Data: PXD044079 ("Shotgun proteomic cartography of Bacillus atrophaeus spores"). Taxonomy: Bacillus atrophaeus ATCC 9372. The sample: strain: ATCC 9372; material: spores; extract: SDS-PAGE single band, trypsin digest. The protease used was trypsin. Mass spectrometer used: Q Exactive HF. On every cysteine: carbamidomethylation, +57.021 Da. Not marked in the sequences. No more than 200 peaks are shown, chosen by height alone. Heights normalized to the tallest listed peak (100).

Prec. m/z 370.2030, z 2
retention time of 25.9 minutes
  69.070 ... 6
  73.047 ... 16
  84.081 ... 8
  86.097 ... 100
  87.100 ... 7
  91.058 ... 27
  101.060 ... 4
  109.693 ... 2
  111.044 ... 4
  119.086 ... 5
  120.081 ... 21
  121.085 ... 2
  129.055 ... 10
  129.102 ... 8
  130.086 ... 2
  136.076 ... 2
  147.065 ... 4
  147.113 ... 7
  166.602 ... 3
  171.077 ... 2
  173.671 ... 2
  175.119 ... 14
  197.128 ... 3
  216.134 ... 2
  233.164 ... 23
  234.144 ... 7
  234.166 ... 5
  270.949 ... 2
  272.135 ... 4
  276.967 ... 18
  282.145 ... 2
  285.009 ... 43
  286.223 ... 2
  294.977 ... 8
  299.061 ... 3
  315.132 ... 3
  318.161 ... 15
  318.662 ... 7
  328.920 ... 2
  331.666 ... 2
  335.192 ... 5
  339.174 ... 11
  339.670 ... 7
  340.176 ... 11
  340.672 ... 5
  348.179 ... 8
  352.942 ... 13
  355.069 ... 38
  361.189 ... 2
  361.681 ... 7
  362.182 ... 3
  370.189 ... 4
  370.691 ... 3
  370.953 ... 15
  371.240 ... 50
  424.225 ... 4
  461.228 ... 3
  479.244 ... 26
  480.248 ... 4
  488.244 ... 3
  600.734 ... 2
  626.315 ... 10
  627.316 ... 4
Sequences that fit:
  IFGSTSK (99%)
PTMs: none; Molecular formula: C33H54N8O11; Monoisotopic mass: 738.3912 Da; Error: +0.3 ppm; Cleavages seen: 5 of 6; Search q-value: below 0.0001; Species: Bacillus atrophaeus; Precursor neutral mass: 738.391 Da; Order not fixed by the main ion series: G3-S4
Ions assigned:
y1	147.113
y2	234.144
y3	335.192
y5	479.244
y6	626.315
y1-18	129.102
y1-17	130.086
y2-18	216.134
y3-17	318.161
y5-18	461.228
b5-18	488.244
a2	233.164
immonium K-17	84.081
immonium L/I	86.097
immonium F	120.081
immonium L/I iso1	87.100
immonium F iso1	121.085
a2 iso1	234.166
y5 iso1	480.248
y6 iso1	627.316